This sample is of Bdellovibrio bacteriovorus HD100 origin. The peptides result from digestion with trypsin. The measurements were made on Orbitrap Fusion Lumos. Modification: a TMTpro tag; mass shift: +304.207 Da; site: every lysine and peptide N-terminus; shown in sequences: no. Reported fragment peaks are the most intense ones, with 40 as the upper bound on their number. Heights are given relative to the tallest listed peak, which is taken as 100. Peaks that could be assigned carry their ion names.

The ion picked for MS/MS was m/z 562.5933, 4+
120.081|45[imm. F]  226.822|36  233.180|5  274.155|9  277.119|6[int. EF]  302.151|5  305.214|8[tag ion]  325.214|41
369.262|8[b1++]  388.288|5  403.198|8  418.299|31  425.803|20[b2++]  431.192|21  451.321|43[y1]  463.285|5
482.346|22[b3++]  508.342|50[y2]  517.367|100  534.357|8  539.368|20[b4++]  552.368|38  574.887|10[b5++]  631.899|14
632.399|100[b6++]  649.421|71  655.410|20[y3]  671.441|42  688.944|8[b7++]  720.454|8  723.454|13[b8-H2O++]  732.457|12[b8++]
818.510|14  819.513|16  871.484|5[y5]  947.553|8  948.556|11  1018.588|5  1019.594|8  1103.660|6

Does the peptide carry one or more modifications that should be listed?
None to report.

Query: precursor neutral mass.
It comes to 2246.344 Da, via (m/z − 1.00728) × 4.

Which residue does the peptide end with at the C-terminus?
Lysine, K.

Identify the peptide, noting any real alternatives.
KLLNADISEFGK
Estimated confidence: 99%

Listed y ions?
y1, y2, y3 and y5.

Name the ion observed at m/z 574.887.
At m/z 574.887 the ion is b5++, which denotes the first 5 residues (KLLNA), charge 2+.